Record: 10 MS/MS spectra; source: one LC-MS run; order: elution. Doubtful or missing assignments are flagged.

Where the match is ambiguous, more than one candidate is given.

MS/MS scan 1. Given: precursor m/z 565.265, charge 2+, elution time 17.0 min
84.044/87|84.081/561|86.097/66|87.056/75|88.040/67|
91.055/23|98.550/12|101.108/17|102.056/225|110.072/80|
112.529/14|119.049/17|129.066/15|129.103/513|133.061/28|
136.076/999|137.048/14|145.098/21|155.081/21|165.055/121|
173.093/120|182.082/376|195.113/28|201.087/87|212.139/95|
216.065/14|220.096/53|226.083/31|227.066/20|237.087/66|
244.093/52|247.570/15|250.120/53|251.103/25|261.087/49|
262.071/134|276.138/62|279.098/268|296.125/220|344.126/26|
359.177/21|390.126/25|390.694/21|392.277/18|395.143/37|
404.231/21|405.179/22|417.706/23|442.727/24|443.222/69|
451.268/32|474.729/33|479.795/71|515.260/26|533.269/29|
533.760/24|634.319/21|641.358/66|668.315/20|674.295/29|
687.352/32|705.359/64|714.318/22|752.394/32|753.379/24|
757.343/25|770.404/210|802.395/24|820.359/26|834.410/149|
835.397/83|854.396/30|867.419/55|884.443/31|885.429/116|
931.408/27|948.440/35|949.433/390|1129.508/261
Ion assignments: y1 +Y 182.082, y2 +N 296.125, y7 854.396, b2 +KM[+15.9949] 276.138, b3 +K 404.231, b4 +E 533.269, b5 +T 634.319, b6 +A 705.359, b7 +E 834.410, b7++ 417.706, b8 +N 948.440, b8++ 474.729, y2-NH3 279.098, b2-CH4SO 212.139, b4-H2O 515.260, b6-CH4SO 641.358, b6-H2O 687.352, b7-CH4SO 770.404, b8-NH3 931.408, a1 101.108, int M[+15.9949]KE 405.179, imm(E-H2O) 84.044, imm(K-NH3) 84.081, imm(N) 87.056, imm(E) 102.056, imm(Y) 136.076
Assignment: KM[+15.9949]KETAENY
Estimated probability: 99%
Mods: oxidation on M2; Formula: C47H76N12O18S; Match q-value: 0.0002; Protein match: Stress-70 protein, mitochondrial (HSPA9, P38646); Protein positions: 173-181; Organism: Homo sapiens; Measured neutral mass: 1128.515 Da

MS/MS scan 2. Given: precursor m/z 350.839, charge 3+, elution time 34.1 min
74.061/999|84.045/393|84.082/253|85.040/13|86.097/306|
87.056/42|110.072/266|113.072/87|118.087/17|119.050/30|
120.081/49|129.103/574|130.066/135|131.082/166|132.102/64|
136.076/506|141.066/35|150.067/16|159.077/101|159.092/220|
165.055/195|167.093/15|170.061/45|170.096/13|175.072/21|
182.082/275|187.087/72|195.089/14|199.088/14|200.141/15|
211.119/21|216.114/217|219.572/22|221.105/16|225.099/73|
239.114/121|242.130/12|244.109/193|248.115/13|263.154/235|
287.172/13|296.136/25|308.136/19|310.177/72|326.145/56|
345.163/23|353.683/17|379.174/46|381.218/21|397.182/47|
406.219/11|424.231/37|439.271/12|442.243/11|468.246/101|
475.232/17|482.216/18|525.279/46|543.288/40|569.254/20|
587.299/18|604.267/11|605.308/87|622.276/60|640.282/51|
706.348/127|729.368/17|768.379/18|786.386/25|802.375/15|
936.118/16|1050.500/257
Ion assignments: y1 +Y 182.082, y2 +K 310.177, y3 +A 381.218, y4 +S 468.246, y5 +H 605.308, y6 +T 706.348, y6++ 353.683, y8++ +GW 475.232, b2 +TG 159.077, y5-H2O 587.299, b2-H2O 141.066, a1 74.061, a2 131.082, parent-NH3+++ 345.163, parent 1050.500, int AK 200.141, int TH-CO 211.119, int GW-CO 216.114, int TH-H2O 221.105, int HS 225.099, int TH 239.114, int GW 244.109, int SAK 287.172, int HSA 296.136, int THS-H2O 308.136, int THS 326.145, int THSA 397.182, int HSAK 424.231, int GWTH 482.216, imm(K-NH3) 84.082, imm(H) 110.072, imm(Y) 136.076, imm(W) 159.092
Assignment: TGWTHSAKY
Estimated probability: 99%
Mods: none; Formula: C48H67N13O14; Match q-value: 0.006; Protein match: Lysyl oxidase homolog 3 (LOXL3, P58215); Protein positions: 92-100; Organism: Homo sapiens; Measured neutral mass: 1049.495 Da

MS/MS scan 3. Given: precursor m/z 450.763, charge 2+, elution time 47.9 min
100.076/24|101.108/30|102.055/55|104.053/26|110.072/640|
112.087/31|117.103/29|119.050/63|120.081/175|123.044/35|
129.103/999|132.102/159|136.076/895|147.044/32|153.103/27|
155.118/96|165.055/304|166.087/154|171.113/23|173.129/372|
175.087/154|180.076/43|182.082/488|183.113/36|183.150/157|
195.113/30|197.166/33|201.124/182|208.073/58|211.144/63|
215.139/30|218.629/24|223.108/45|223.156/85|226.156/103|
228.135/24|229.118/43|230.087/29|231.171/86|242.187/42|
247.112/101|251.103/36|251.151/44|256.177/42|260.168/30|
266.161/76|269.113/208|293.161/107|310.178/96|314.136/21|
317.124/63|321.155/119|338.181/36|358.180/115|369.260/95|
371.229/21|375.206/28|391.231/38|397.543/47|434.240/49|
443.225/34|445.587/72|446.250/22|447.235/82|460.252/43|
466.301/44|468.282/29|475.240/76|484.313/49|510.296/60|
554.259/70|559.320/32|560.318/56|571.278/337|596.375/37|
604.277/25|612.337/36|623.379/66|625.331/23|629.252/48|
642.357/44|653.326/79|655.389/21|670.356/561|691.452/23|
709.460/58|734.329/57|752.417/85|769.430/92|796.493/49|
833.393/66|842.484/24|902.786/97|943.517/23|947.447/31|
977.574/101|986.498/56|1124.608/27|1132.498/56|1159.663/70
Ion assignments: y1 +L 132.102, y2 +V 231.171, b4 443.225, b5 +Q 571.278, b6 +V 670.356, b7 +V 769.430, b5-NH3 554.259, b6-NH3 653.326, a1 101.108, a6 642.357
Assignment: KQDAQVVL
Estimated probability: 60%
Measured neutral mass: 899.511 Da
Apparently also in the isolation window: KVM[+15.9949]PKELKLSY, 3+, precursor 451.26. Ions: y1 182.082, y2 269.113, b3 375.206, y4 510.296, y5 623.379, y6 752.417, b7 842.484, y8 977.574, y9 1124.608

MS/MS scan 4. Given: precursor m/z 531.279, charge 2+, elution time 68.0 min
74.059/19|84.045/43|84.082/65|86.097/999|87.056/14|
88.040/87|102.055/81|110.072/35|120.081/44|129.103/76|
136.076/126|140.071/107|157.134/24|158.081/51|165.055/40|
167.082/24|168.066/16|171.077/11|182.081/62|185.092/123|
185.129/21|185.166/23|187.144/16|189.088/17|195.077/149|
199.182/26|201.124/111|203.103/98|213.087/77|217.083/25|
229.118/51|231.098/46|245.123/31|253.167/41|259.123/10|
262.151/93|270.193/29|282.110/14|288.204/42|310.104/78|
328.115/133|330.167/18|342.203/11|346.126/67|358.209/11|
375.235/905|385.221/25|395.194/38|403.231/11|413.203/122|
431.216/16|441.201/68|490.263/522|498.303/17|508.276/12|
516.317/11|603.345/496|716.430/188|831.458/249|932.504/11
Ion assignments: y2 +RS 262.151, y3 +I 375.235, y4 +D 490.263, y5 +L 603.345, y6 +L 716.430, y7 +D 831.458, y8 +T 932.504, b2 +ET 231.098, b3 +D 346.126, y1-H2O 88.040, y2-NH3 245.123, y3-NH3 358.209, b2-H2O 213.087, b3-H2O 328.115, b4-H2O 441.201, a1 102.055, a2 203.103, int TD-CO 189.088, int DL-CO 201.124, int TD 217.083, int DL 229.118, int IR 270.193, int TDL 330.167, int DLL 342.203, int DIR 385.221, int LDIR 498.303, imm(T) 74.059, imm(E-H2O) 84.045, imm(L/I) 86.097
Assignment: ETDLLDIRS
Estimated probability: 98%
Mods: none; Formula: C44H76N12O18; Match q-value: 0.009; Protein match: Annexin A11 (ANXA11, P50995); Protein positions: 463-471; Organism: Homo sapiens; Measured neutral mass: 1060.543 Da

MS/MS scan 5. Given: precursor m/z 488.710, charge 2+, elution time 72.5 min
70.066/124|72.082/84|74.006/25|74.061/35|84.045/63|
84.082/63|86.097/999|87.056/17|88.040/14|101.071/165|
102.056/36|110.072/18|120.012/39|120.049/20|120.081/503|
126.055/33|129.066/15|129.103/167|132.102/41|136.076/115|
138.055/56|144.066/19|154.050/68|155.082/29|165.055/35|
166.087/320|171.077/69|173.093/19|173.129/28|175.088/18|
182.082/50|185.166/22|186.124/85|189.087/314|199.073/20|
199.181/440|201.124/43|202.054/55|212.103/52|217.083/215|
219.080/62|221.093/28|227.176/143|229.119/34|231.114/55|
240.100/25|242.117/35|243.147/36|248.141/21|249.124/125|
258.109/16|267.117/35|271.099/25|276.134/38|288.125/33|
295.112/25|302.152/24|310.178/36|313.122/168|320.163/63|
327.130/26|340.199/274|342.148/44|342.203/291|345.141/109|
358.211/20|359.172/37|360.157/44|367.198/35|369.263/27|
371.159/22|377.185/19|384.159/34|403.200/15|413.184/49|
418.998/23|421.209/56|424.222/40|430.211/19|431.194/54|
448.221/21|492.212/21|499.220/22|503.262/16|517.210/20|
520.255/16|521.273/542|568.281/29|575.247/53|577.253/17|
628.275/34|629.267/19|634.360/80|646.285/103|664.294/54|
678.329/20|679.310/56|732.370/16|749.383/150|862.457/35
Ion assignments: y1 +F 166.087, y2 +M[+15.9949] 313.122, y3 +A 384.159, b2 +SE 217.083, b3 +Q 345.141, b4 +F 492.212, b6 +TA 664.294, y2-CH4SO 249.124, y2-H2O 295.112, y3-CH4SO 320.163, y4-CH4SO 421.209, y5-CH4SO 568.281, b2-H2O 199.073, b3-H2O 327.130, b5-H2O 575.247, b6-H2O 646.285, a2 189.087, int QFT-H2O 359.172, int QFT 377.185, int QFTA 448.221, imm(T) 74.061, imm(E-H2O) 84.045, imm(Q) 101.071, imm(E) 102.056, imm(F) 120.081
Assignment: SEQFTAM[+15.9949]F
Estimated probability: 95%
Mods: oxidation on M7; Formula: C43H61N9O15S; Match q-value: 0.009; Measured neutral mass: 975.405 Da

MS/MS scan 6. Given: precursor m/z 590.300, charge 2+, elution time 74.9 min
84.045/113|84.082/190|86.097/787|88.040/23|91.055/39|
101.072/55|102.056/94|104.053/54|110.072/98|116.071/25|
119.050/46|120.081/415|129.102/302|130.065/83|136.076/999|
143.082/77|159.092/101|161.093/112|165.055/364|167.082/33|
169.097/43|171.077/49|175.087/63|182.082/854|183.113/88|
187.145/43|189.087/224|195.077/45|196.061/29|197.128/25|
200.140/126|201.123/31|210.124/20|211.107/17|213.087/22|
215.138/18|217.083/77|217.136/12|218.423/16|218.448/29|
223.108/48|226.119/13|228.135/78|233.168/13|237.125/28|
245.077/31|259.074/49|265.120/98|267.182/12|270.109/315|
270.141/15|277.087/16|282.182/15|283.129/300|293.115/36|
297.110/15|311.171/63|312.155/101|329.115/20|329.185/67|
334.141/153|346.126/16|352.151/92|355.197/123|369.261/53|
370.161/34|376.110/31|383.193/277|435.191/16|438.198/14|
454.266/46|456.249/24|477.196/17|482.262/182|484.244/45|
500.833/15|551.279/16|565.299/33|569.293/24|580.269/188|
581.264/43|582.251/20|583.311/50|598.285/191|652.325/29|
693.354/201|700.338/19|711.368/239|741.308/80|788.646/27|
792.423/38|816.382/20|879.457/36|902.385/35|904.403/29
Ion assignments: y1 +Y 182.082, y2 +T 283.129, y3 +S 370.161, b2 +QV 228.135, b3 +T 329.185, b6 +PGD 598.285, b7 +I 711.368, y2-H2O 265.120, y3-H2O 352.151, b2-H2O 210.124, b2-NH3 211.107, b3-H2O 311.171, b3-NH3 312.155, b6-H2O 580.269, b6-NH3 581.264, b7-H2O 693.354, b8-H2O 792.423, b9-H2O 879.457, a1 101.072, a2 200.140, int ST-CO 161.093, int ST-H2O 171.077, int VT-H2O 183.113, int ST 189.087, int VT 201.123, int PGD 270.109, int VTPG 355.197, int PGDI 383.193, int PGDIV 482.262, int PGDIVS 569.293, imm(Q-NH3) 84.045, imm(L/I) 86.097, imm(D) 88.040, imm(Y) 136.076
Assignment: QVTPGDIVSTY
Estimated probability: 98%
Mods: none; Formula: C52H82N12O19; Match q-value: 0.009; Protein match: Bromodomain-containing protein 7 (BRD7, Q9NPI1); Protein positions: 599-609; Organism: Homo sapiens; Measured neutral mass: 1178.585 Da

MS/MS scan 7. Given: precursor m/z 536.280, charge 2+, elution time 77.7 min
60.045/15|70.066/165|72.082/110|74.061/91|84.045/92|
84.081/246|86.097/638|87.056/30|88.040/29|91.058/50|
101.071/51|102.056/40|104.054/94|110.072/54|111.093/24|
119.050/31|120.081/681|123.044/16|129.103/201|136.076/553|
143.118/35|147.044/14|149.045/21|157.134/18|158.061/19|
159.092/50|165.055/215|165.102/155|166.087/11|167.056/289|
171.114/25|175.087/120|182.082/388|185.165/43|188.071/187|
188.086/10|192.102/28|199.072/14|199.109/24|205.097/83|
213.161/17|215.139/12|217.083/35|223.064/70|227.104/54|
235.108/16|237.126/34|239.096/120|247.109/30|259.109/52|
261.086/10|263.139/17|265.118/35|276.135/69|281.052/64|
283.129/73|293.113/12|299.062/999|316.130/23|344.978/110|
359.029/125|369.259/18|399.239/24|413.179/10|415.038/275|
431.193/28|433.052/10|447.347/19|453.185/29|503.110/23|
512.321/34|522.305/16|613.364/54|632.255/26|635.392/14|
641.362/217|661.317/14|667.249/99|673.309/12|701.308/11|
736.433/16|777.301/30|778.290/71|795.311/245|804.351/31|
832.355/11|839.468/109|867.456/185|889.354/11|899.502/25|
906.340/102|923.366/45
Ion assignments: y1 +W 205.097, y3 +PE 431.193, b3 +RLE 399.239, b4 +I 512.321, b5 +E 641.362, b7 +PE 867.456, y2-H2O 316.130, y3-H2O 413.179, a5 613.364, a7 839.468, imm(P) 70.066, imm(E-H2O) 84.045, imm(L/I) 86.097, imm(E) 102.056, imm(W) 159.092
Assignment: RLEIEPEW
Estimated probability: 40%
Measured neutral mass: 1070.545 Da

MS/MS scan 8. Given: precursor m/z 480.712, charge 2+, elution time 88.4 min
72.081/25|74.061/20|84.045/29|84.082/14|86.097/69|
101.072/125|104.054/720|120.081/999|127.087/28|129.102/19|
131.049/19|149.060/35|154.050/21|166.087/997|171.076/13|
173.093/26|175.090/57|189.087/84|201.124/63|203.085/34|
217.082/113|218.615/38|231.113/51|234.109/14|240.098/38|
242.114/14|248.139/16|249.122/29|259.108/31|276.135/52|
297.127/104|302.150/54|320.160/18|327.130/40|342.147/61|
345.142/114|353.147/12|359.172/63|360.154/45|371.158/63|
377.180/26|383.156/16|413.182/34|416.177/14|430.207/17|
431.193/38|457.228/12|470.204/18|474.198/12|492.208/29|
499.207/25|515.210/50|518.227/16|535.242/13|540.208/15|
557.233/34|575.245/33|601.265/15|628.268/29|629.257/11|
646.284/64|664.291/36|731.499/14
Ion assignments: y1 +F 166.087, y2 +M 297.127, b2 +SE 217.082, b3 +Q 345.142, b4 +F 492.208, b6 +TA 664.291, b3-H2O 327.130, b4-H2O 474.198, b5-H2O 575.245, b6-H2O 646.284, a2 189.087, int TA 173.093, int AM-CO 175.090, int AM 203.085, int FT-H2O 231.113, int QF-CO 248.139, int FT 249.122, int QF 276.135, int FTA-H2O 302.150, int FTA 320.160, int QFT-H2O 359.172, int QFT 377.180, imm(T) 74.061, imm(E-H2O) 84.045, imm(Q) 101.072, imm(M) 104.054, imm(F) 120.081
Assignment: SEQFTAMF
Estimated probability: 80%
Measured neutral mass: 959.409 Da

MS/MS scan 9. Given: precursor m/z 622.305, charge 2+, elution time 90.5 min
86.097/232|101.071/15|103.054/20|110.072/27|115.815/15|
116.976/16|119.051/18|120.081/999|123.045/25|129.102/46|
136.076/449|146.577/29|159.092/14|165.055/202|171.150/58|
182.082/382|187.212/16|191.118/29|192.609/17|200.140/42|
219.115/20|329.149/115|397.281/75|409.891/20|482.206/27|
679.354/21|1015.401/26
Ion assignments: y1 +Y 182.082, b2 +KA 200.140, imm(L/I) 86.097, imm(Y) 136.076
Assignment: KAGAGSATLSM[+15.9949]AY
Estimated probability: 35%
Measured neutral mass: 1242.595 Da

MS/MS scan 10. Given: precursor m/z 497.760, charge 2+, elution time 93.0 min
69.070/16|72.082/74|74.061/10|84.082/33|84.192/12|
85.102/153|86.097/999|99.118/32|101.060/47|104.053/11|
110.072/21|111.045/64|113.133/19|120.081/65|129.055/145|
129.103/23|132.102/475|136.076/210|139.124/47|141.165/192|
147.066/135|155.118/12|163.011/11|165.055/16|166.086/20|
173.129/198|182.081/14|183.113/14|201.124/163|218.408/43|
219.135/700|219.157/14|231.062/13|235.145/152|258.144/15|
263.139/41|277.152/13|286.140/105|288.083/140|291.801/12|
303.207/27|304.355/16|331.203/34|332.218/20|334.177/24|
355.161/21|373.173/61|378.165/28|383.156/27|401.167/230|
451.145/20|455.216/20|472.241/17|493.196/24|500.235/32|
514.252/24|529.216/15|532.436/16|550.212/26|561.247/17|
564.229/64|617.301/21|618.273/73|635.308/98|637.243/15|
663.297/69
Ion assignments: y1 +L 132.102, y2 +S 219.135, y3 +I 332.218, b2 +YV 263.139, b3 +D 378.165, b4 +D 493.196, b5 +G 550.212, b6 +L 663.297, y2-H2O 201.124, a2 235.145, a6 635.308, int DD 231.062, int DGL 286.140, int DDG 288.083, int DDGL 401.167, imm(V) 72.082, imm(L/I) 86.097, imm(Y) 136.076
Assignment: YVDDGLISL
Estimated probability: 95%
Mods: none; Formula: C45H71N9O16; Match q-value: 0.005; Protein match: Pyruvate kinase PKM (PKM, P14618); Protein positions: 175-183; Organism: Homo sapiens; Measured neutral mass: 993.505 Da

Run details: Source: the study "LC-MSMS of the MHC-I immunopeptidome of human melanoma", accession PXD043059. Material from Homo sapiens was analysed. Recorded for this sample: extract: MHC class I immunoprecipitated peptides. Protease treatment was omitted before the peptides were measured. The mass spectrometer used for acquisition was orbitrap.